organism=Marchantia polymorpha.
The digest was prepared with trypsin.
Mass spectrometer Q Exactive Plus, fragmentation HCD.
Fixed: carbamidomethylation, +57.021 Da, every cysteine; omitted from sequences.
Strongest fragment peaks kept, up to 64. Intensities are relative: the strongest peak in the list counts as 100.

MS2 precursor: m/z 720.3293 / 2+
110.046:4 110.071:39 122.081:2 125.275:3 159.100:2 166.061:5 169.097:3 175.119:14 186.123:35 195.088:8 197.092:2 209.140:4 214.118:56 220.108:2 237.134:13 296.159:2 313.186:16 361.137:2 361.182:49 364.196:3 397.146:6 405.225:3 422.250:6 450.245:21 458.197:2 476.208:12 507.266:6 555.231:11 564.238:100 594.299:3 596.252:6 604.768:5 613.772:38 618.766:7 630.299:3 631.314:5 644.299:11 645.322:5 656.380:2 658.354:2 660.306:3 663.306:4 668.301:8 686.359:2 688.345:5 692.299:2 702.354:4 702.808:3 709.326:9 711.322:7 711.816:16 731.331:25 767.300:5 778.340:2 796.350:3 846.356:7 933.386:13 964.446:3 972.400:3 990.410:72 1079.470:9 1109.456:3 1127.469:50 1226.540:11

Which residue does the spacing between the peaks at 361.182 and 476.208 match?
A difference of 115.026 is observed; it matches asparagine (N) with deamidation, residue mass 115.027.

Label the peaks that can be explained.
{"175.12": "y1", "361.18": "y3", "476.21": "y4", "644.30": "y6", "731.33": "y7", "846.36": "y8", "933.39": "y9", "990.41": "y10", "1127.47": "y11", "564.24": "y11++", "1226.54": "y12", "613.77": "y12++", "663.31": "y13++", "214.12": "b2", "313.19": "b3", "450.25": "b4", "507.27": "b5", "594.30": "b6", "709.33": "b7", "796.35": "b8", "964.45": "b10", "1079.47": "b11", "458.20": "y4-H2O", "972.40": "y10-H2O", "1109.46": "y11-H2O", "555.23": "y11-H2O++", "604.77": "y12-H2O++", "197.09": "b2-NH3", "296.16": "b3-NH3", "692.30": "b7-NH3", "778.34": "b8-H2O", "186.12": "a2", "422.25": "a4", "711.32": "p-H2O++", "711.82": "p-NH3++", "169.10": "internal-PA", "195.09": "internal-HG", "209.14": "internal-VH-CO", "237.13": "internal-VH", "397.15": "internal-HGSD", "110.07": "imm. H"}

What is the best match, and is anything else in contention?
1) NVVHGSDSPAN(+0.98)GER (prob. 99%)

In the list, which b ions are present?
b2, b3, b4, b5, b6, b7, b8, b10 and b11.